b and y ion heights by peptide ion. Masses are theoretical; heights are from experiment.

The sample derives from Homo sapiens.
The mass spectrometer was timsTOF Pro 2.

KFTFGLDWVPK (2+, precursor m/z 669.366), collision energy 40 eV
244.166 | 689 y2; 343.234 | 187 y3; 377.218 | 386 b3; 524.287 | 307 b4; 529.313 | 689 y4
581.308 | 175 b5; 644.340 | 307 y5; 694.392 | 498 b6; 757.424 | 115 y6; 809.419 | 999 b7
814.446 | 366 y7; 961.514 | 302 y8; 995.499 | 243 b8; 1062.562 | 227 y9; 1094.567 | 505 b9
1191.620 | 215 b10; 1209.630 | 322 y10

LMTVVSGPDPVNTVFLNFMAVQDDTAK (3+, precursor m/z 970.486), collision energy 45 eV
319.198 | 968 y3; 339.159 | 263 y6 2+; 346.180 | 503 b3; 445.248 | 612 b4; 544.316 | 999 b5
549.251 | 302 y5; 563.266 | 271 y10 2+; 631.348 | 767 b6; 676.829 | 596 y12 2+; 677.310 | 457 y6
688.370 | 70 b7; 776.378 | 736 y7; 847.416 | 736 y8; 900.450 | 511 b9; 978.456 | 542 y9
1005.504 | 689 y18 2+; 1096.571 | 527 b11; 1125.525 | 403 y10; 1183.570 | 395 y22 2+; 1210.614 | 387 b12
1233.104 | 565 y23 2+; 1239.567 | 403 y11; 1282.639 | 395 y24 2+; 1311.661 | 163 b13; 1352.651 | 77 y12
1410.730 | 186 b14; 1499.720 | 751 y13

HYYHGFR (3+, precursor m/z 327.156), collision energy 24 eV
301.130 | 274 b2; 379.209 | 901 y3; 464.193 | 999 b3; 516.268 | 715 y4; 679.331 | 470 y5

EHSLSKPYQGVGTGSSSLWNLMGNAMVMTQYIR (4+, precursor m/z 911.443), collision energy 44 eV
288.203 | 475 y2; 354.141 | 403 b3; 406.210 | 601 y6 2+; 451.266 | 497 y3; 467.225 | 761 b4
471.738 | 646 b8 2+; 579.325 | 397 y4; 613.805 | 337 y10 2+; 613.812 | 414 b11 2+; 680.373 | 524 y5
682.352 | 309 b6; 692.846 | 541 b13 2+; 707.836 | 519 y12 2+; 721.357 | 513 b14 2+; 764.378 | 629 y13 2+
764.873 | 188 b15 2+; 808.389 | 994 b16 2+; 811.413 | 999 y6; 821.399 | 50 y14 2+; 851.905 | 464 b17 2+
908.447 | 822 b18 2+; 910.482 | 729 y7; 914.439 | 447 y15 2+; 942.468 | 414 b8; 1001.487 | 370 b19 2+
1014.497 | 585 y17 2+; 1041.522 | 795 y8; 1058.508 | 646 b20 2+; 1070.526 | 193 b9; 1112.559 | 414 y9
1115.050 | 546 b21 2+; 1127.548 | 441 b10; 1226.602 | 436 y10; 1226.616 | 177 b11; 1258.608 | 210 y23 2+
1266.103 | 409 b24 2+; 1283.624 | 386 y11; 1283.638 | 745 b12; 1287.119 | 386 y24 2+; 1301.621 | 519 b25 2+
1414.664 | 331 y12; 1416.676 | 210 b27 2+; 1527.748 | 320 y13

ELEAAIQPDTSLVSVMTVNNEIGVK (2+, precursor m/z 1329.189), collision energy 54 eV
372.177 | 477 b3; 514.251 | 829 b5; 627.335 | 806 b6; 755.393 | 795 b7; 773.415 | 999 y7
967.473 | 102 b9; 973.531 | 863 y9; 1104.572 | 601 y10; 1203.640 | 477 y11; 1290.672 | 624 y12
1389.741 | 704 y13

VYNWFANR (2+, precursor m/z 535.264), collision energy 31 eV
263.139 | 453 b2; 289.162 | 233 y2; 360.199 | 343 y3; 377.182 | 307 b3; 507.267 | 194 y4
693.347 | 546 y5; 710.330 | 246 b5; 807.390 | 999 y6; 970.453 | 340 y7

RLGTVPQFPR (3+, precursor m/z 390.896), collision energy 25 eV
322.679 | 999 y5 2+; 419.240 | 406 y3; 428.262 | 946 b4; 527.330 | 999 b5; 547.299 | 406 y4
644.352 | 999 y5

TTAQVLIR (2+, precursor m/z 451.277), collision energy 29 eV
288.203 | 320 y2; 401.287 | 613 y3; 500.355 | 985 y4; 501.267 | 297 b5; 628.414 | 504 y5
699.451 | 999 y6; 800.499 | 467 y7

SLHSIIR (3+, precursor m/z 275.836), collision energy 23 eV
288.203 | 180 y2; 313.193 | 483 y5 2+; 338.182 | 173 b3; 401.287 | 114 y3; 425.214 | 298 b4
488.319 | 999 y4; 625.378 | 197 y5